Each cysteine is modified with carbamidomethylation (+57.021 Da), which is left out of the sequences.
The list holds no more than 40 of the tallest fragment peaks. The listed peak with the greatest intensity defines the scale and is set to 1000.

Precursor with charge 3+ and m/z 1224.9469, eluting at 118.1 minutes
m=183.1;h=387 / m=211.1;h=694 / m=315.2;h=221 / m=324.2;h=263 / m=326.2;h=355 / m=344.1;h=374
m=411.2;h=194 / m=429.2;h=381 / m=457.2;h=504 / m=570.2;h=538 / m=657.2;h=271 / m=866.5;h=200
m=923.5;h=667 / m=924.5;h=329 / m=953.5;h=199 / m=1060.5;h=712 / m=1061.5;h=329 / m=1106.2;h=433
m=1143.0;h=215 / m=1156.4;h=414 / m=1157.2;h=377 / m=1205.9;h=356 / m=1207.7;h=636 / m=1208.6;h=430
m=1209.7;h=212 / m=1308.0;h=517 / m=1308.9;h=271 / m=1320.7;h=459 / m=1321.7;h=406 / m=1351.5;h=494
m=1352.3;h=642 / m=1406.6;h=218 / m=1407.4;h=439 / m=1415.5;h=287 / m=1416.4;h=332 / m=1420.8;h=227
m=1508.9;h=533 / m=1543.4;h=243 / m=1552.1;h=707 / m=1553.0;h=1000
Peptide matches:
* MDPLISWQSGFVTGTFDLQ(+0.98)EVLFHGGSSFTVLR, probability 55%
* MDPLISWQSGFVTGTFDLQEVLFHGGSSFTVLR via the M+1 peak, probability 5%
* something else, probability 40%
A deamidated peptide is hard to tell from a heavier isotope of the unmodified one.
Peak annotations (best match):
1060.5 → y10
1552.1 → y28^2
923.5 → y9
1207.7 → y11
570.2 → b5
1508.9 → y27^2
1308.0 → y24^2
457.2 → b4
1351.5 → y25^2
1320.7 → y12
1106.2 → y20^2
1208.6 → y11 M+1
1156.4 → y21^2
1321.7 → y12 M+1
344.1 → b3
1205.9 → y22^2
326.2 → b3-H2O
924.5 → y9 M+1
1061.5 → y10 M+1
1415.5 → y26^2
657.2 → b6
1543.4 → y28-H2O^2
1406.6 → y26-H2O^2
1143.0 → y31^3
866.5 → y8
953.5 → y17^2 or b8-H2O

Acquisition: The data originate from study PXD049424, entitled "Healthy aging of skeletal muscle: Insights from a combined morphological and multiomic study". Organism: Homo sapiens. The sample: material: skeletal muscle biopsy; clinical group: healthy (no neuromuscular disorder); extract: whole tissue protein lysate, tryptic digest. The protein sample was treated with trypsin for digestion. Mass spectrometer: Orbitrap Fusion Lumos. Fragmentation method: HCD. Fragments were measured at unit resolution, so match them within 0.5 m/z.